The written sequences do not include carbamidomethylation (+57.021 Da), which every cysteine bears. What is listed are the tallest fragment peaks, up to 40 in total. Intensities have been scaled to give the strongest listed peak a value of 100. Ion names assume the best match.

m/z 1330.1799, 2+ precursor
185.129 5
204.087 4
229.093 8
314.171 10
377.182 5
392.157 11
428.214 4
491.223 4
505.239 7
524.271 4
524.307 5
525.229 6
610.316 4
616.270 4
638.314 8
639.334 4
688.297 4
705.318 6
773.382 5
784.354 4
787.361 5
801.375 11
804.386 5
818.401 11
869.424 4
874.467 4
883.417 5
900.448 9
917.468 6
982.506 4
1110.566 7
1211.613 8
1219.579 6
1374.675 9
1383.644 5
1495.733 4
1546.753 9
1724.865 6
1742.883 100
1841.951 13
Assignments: y4 524.307, y5 639.334, y7 869.424, y8 982.506, y10 1110.566, y11 1211.613, y12 1374.675, y14 1546.753, y16 1742.883, y17 1841.951, b2 185.129, b3 314.171, b7 818.401, b8 917.468, y16-H2O 1724.865, b5-NH3 524.271, b6-NH3 638.314, b7-NH3 801.375, b8-NH3 900.448, internal-NN 229.093, internal-NYV 377.182, internal-NNY 392.157, internal-AELN 428.214, internal-NNYV 491.223, internal-LNNY 505.239
Best match: LAELNNYVPVTAYTGALTEDYITK - firm
Modifications: none
Matched intensity: 80%
Cleavages seen: 12 of 23
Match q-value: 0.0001
Protein: E1 ubiquitin-activating enzyme (uba1, A0A671UQN0)
Observed mass: 2658.345 Da
Stretches of unproven order: L1-A2, L4-Y7, P9-V10, T11-A12, G15-A16, T18-E19, Y21-K24

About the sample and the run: Source organism: Sparus aurata. The protein sample was treated with trypsin for digestion. Instrument: Q Exactive.